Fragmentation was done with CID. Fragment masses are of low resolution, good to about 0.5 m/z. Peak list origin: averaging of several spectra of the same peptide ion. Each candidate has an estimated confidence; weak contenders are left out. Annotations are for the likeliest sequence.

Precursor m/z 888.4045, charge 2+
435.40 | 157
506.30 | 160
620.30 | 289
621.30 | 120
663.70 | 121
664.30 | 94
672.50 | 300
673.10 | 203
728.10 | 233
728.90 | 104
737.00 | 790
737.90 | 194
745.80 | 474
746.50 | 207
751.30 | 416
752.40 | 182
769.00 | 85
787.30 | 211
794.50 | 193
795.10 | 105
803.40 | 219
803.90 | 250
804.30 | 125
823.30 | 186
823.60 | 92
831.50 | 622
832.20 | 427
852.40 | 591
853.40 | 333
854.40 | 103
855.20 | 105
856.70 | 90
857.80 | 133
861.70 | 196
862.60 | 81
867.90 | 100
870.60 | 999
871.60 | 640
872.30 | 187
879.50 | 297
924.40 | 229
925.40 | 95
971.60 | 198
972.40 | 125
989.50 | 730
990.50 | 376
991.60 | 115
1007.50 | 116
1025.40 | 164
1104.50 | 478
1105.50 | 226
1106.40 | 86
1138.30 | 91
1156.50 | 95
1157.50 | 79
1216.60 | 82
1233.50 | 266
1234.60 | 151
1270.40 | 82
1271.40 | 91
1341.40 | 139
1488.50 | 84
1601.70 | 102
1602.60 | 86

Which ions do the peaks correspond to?
506.30 -> y4, 620.30 -> y5, 751.30 -> y6, 852.40 -> y7, 989.50 -> y8, 1104.50 -> y9, 1233.50 -> y10, 745.80 -> y12^2, 803.40 -> y13^2, 832.20 -> y14^2, 787.30 -> b7, 924.40 -> b8, 1025.40 -> b9, 1156.50 -> b10, 1270.40 -> b11, 1341.40 -> b12, 1488.50 -> b13, 1601.70 -> b14, 737.00 -> y12-H2O^2, 879.50 -> p-H2O^2, 621.30 -> y5 iso1, 752.40 -> y6 iso1, 853.40 -> y7 iso1, 925.40 -> b8 iso1, 990.50 -> y8 iso1, 1105.50 -> y9 iso1, 1157.50 -> b10 iso1, 1234.60 -> y10 iso1, 1602.60 -> b14 iso1

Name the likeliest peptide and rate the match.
{"LGDEQEDHTMNAFLR": "almost certain"}

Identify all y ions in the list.
y4, y5, y6, y7, y8, y9, y10, y12, y13 and y14.

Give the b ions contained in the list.
b7, b8, b9, b10, b11, b12, b13 and b14.

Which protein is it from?
Antitoxin PrlF (prlF, P15373), residues 57 to 71.

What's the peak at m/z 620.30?
m/z 620.30 is labelled y5, which refers to the last 5 residues (NAFLR), charge 1+.